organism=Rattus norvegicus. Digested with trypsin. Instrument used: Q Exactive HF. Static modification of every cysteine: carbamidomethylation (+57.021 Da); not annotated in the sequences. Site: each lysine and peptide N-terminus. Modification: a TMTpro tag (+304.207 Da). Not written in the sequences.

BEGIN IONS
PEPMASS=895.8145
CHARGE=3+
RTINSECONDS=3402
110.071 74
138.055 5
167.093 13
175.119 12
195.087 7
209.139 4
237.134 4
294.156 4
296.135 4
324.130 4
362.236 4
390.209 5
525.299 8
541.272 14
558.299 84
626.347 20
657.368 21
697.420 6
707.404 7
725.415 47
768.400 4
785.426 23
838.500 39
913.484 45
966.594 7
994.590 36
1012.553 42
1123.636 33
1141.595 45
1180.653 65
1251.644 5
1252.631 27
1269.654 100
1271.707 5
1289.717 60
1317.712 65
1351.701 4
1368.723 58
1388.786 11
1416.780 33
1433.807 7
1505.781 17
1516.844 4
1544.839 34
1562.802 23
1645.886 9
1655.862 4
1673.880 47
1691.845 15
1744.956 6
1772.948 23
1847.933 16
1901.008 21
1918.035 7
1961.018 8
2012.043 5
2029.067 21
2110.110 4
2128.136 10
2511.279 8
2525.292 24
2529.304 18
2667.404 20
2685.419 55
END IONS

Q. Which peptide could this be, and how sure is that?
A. GYTVLGVEGHVQEVQQVPASQR 99%

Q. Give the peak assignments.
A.
175.119: y1
390.209: y3
558.299: y5
657.368: y6
785.426: y7
913.484: y8
1012.553: y9
1141.595: y10
1269.654: y11
1368.723: y12
1505.781: y13
1562.802: y14
1691.845: y15
1847.933: y17
1961.018: y18
362.236: b1
525.299: b2
626.347: b3
725.415: b4
838.500: b5
994.590: b7
1123.636: b8
1180.653: b9
1317.712: b10
1416.780: b11
1544.839: b12
1673.880: b13
1772.948: b14
1901.008: b15
2029.067: b16
2128.136: b17
541.272: y5-NH3
768.400: y7-NH3
1251.644: y11-H2O
1252.631: y11-NH3
1351.701: y12-NH3
707.404: b4-H2O
1655.862: b13-H2O
2012.043: b16-NH3
2110.110: b17-H2O
697.420: a4
966.594: a7
1289.717: a10
1388.786: a11
1516.844: a12
1645.886: a13
1744.956: a14
2685.419: precursor
167.093: int GH-CO
195.087: int GH
209.139: int HV-CO
237.134: int HV
294.156: int GHV
324.130: int EGH
110.071: imm(H)

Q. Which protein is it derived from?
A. Fatty acid synthase (Fasn, P12785), residues 469 to 490.

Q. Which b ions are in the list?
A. b1, b2, b3, b4, b5, b7, b8, b9, b10, b11, b12, b13, b14, b15, b16 and b17.